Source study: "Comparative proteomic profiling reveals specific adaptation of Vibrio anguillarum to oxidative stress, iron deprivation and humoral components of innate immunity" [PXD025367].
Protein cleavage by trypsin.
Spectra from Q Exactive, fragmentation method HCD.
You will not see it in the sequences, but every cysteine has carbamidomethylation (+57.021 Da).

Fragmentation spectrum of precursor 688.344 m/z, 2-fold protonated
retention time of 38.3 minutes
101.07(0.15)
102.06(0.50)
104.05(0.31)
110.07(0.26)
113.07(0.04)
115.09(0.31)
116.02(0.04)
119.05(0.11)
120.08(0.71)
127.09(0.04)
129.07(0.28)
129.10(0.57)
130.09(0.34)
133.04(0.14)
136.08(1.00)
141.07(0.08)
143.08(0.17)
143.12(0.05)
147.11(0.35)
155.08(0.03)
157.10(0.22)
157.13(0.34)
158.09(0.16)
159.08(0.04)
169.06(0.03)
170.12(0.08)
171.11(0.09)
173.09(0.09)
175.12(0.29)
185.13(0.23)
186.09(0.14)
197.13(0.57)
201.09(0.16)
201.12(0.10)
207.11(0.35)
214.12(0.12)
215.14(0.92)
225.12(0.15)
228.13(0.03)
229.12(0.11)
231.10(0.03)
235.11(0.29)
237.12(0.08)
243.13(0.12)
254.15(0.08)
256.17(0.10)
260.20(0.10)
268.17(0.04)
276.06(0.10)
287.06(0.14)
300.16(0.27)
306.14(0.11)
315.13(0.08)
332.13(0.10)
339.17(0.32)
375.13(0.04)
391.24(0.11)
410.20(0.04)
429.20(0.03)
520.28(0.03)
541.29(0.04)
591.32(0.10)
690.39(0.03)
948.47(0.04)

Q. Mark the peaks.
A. a2 215.14, y1-H2O 129.10, a1 102.06, y1 147.11, y1-NH3 130.09, b3-H2O 339.17, imm. M 104.05, int. EVA 300.16, b2-H2O 225.12, b2 243.13, y3 391.24, int. AEM 332.13, y2 260.20, y5 591.32, int. NAE 315.13, y8 948.47, b4-H2O 410.20, y6 690.39, y4 520.28

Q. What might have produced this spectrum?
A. EINAEEVAEMLK
Conf.: 0.99
Other contenders: none

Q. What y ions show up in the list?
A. y1, y2, y3, y4, y5, y6 and y8.

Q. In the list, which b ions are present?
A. b2.